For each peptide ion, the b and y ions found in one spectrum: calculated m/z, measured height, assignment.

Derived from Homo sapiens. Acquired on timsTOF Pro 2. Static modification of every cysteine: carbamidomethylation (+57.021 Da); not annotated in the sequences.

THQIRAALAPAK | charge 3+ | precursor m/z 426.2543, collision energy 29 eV
- 218.150 (45) y2,
- 239.114 (36) b2,
- 315.203 (51) y3,
- 367.172 (23) b3,
- 386.240 (50) y4,
- 389.720 (61) b7++,
- 399.253 (45) y8++,
- 446.262 (100) b8++,
- 455.795 (55) y9++,
- 481.780 (51) b9++,
- 499.324 (34) y5,
- 519.825 (54) y10++,
- 570.361 (20) y6,
- 778.432 (33) b7,
- 891.516 (42) b8,
- 962.553 (32) b9

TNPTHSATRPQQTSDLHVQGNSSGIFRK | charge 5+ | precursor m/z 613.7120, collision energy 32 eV
- 282.187 (99) y4++,
- 303.214 (50) y2,
- 414.198 (62) b4,
- 450.282 (71) y3,
- 547.291 (78) y10++,
- 596.825 (94) y11++,
- 620.388 (35) y5,
- 665.355 (74) y12++,
- 707.420 (71) y6,
- 721.897 (46) y13++,
- 794.452 (99) y7,
- 811.880 (100) b15++,
- 966.475 (17) b9

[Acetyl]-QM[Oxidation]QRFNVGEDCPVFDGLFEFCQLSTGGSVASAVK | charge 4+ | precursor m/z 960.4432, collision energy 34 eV
- 246.181 (25) y2,
- 317.218 (24) y3,
- 404.250 (88) y4,
- 475.287 (61) y5,
- 482.259 (49) y11++,
- 538.801 (32) y12++,
- 574.356 (44) y6,
- 602.830 (46) y13++,
- 661.388 (51) y7,
- 682.846 (41) y14++,
- 712.290 (41) b11++,
- 718.409 (65) y8,
- 756.380 (44) y15++,
- 775.431 (57) y9,
- 820.901 (58) y16++,
- 876.479 (42) y10,
- 962.451 (61) b7,
- 963.511 (100) y11,
- 979.488 (36) y19++,
- 1037.001 (41) y20++,
- 1076.595 (37) y12,
- 1148.515 (64) b9,
- 1208.596 (65) y23++,
- 1364.684 (17) y14